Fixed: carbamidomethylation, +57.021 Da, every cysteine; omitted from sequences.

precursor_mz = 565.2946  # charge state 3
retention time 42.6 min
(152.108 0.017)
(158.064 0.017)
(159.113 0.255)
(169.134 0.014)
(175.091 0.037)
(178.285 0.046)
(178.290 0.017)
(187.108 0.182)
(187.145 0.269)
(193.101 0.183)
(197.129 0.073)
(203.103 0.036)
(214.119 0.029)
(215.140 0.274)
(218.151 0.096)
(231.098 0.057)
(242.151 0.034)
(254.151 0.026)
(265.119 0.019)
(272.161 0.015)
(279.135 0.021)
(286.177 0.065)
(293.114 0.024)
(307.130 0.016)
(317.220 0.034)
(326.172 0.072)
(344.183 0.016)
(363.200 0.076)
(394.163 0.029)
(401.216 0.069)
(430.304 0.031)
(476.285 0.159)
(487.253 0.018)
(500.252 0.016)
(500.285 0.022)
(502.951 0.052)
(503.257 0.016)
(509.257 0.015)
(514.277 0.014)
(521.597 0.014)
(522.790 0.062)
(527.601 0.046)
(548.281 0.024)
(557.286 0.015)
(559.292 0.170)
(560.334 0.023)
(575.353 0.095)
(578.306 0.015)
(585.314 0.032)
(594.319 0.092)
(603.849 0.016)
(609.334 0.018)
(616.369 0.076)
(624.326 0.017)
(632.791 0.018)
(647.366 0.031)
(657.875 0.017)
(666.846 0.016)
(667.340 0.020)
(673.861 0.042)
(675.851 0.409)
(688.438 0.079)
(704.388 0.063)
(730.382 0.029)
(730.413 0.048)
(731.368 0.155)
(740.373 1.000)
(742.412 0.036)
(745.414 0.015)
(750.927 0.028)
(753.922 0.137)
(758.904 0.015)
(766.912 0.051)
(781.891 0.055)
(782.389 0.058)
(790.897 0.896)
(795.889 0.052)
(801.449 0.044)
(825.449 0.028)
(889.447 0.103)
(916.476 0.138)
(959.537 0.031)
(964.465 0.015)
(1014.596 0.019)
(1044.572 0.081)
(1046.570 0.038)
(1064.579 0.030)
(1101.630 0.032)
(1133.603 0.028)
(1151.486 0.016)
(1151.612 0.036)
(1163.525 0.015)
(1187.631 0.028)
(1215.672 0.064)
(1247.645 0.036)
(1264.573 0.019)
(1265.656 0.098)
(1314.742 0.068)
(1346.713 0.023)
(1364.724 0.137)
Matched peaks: 218.151 is y2 +AK, 317.220 is y3 +V, 159.113 is y3++, 430.304 is y4 +L, 616.369 is y6 +GE, 730.413 is y7 +N, 801.449 is y8 +A, 916.476 is y9 +D, 1044.572 is y10 +K, 522.790 is y10++, 1187.631 is y11 +E[Methyl], 594.319 is y11++, 675.851 is y12++ +Y, 740.373 is y13++ +E, 790.897 is y14++ +T, 527.601 is y14+++, 215.140 is b2 +IT, 344.183 is b3 +E, 964.465 is b8, 1264.573 is b11 +NGE, 632.791 is b11++, 514.277 is y10-NH3++, 585.314 is y11-H2O++, 666.846 is y12-H2O++, 667.340 is y12-NH3++, 731.368 is y13-H2O++, 781.891 is y14-H2O++, 782.389 is y14-NH3++, 197.129 is b2-H2O, 326.172 is b3-H2O, 187.145 is a2, 559.292 is precursor-H2O+++, 203.103 is internal TE-CO, 231.098 is internal TE, 254.151 is internal E[Methyl]K-H2O, 265.119 is internal EY-CO, 272.161 is internal E[Methyl]K, 279.135 is internal YE[Methyl]-CO, 293.114 is internal EY, 307.130 is internal YE[Methyl], 394.163 is internal TEY
Peptide matches:
1. ITEYE[Methyl]KDANGELVAK	90%
Molecular formula: C74H120N18O27; Theoretical neutral mass: 1692.8570 Da; Mass error: +2.9 ppm; Taxon: Escherichia coli; Residues the ladder does not order: G10-E11, A14-K15

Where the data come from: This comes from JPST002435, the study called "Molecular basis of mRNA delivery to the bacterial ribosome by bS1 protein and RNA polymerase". Material from Escherichia coli was analysed. The sample: fraction: peptide SEC fraction 11. The protease used was trypsin. Run on Orbitrap Fusion Lumos, fragmented with HCD.